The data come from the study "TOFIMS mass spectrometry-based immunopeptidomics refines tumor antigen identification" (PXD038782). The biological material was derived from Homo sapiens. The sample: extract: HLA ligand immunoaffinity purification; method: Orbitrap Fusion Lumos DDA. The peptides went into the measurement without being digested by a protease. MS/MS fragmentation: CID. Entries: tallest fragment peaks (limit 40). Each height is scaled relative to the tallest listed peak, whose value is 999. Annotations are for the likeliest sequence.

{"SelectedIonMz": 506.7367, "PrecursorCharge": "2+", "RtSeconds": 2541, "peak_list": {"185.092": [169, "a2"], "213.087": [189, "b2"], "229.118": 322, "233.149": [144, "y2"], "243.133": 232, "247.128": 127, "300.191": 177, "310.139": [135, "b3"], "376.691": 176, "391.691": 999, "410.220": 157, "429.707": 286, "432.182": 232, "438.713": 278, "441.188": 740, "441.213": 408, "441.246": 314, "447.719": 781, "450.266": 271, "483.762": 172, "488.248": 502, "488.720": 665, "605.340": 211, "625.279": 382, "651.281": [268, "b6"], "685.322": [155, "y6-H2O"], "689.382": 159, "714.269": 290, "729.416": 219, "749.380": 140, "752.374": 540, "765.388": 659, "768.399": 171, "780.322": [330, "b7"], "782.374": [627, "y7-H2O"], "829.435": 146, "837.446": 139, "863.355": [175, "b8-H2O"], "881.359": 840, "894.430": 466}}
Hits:
1. DPPPPM(+15.99)ETI, 0.99
Theoretical neutral mass: 1011.4583 Da | Mass error: +0.5 ppm | Backbone bonds with an ion: 4 of 8 | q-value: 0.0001 | Organism: Homo sapiens | Precursor neutral mass: 1011.459 Da | Order not shown by the fragments: D1-P2, P4-M6, T8-I9